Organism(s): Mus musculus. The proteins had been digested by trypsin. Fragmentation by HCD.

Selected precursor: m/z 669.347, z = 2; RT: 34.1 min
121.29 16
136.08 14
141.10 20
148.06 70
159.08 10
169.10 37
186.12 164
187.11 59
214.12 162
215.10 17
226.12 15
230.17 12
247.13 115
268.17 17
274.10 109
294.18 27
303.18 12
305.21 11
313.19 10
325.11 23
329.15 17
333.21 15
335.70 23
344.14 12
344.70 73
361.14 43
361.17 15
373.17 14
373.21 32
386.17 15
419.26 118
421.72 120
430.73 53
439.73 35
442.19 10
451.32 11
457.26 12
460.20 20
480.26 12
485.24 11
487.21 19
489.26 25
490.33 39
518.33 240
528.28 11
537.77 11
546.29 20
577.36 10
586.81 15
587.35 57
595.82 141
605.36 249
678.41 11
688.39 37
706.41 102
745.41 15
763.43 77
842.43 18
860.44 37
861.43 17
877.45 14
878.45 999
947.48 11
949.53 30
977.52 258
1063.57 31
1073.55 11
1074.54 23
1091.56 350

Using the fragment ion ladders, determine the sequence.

The 2+ precursor at m/z 669.347 corresponds to a neutral mass of 1336.679 Da.

The y series goes from the C-terminus, and its starting value is water plus a proton (19.018):
y1 148.06: +129.04 = E
y2 247.13: +99.07 = V
y3 361.17: +114.04 = N
What remains between the final y ion and the whole peptide (MH+)? 976.52 = a gap, not read here

From the N-terminus, the b series, with one proton (1.007) as its origin:
b1 419.26: +418.25 = N with the terminal +304.21
b2 518.33: +99.07 = V
b3 605.36: +87.03 = S
b4 706.41: +101.05 = T
b5 763.43: +57.02 = G
b6 878.45: +115.02 = D
b7 977.52: +99.07 = V
b8 1091.56: +114.04 = N
From the last b ion up to MH+ less water: 228.12 = a gap consistent with D + L/I, or E + V

For the matched peptide, [TMTpro]-NVSTGDVNVE, the calculated mass is 1336.680 Da.

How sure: 0.99
Fragment matches: 148.06 is y1, 247.13 is y2, 361.17 is y3, 419.26 is b1, 518.33 is b2, 605.36 is b3, 706.41 is b4, 763.43 is b5, 878.45 is b6, 977.52 is b7, 1091.56 is b8, 344.14 is y3-NH3, 587.35 is b3-H2O, 688.39 is b4-H2O, 745.41 is b5-H2O, 860.44 is b6-H2O, 861.43 is b6-NH3, 1073.55 is b8-H2O, 1074.54 is b8-NH3, 490.33 is a2, 577.36 is a3, 678.41 is a4, 949.53 is a7, 1063.57 is a8, 159.08 is int(TG), 169.10 is int(VS-H2O), 186.12 is int(VN-CO), 187.11 is int(VS), 214.12 is int(VN), 215.10 is int(DV), 274.10 is int(TGD), 313.19 is int(VNV), 329.15 is int(DVN), 361.14 is int(STGD), 373.17 is int(TGDV), 386.17 is int(GDVN), 305.21 is whole tag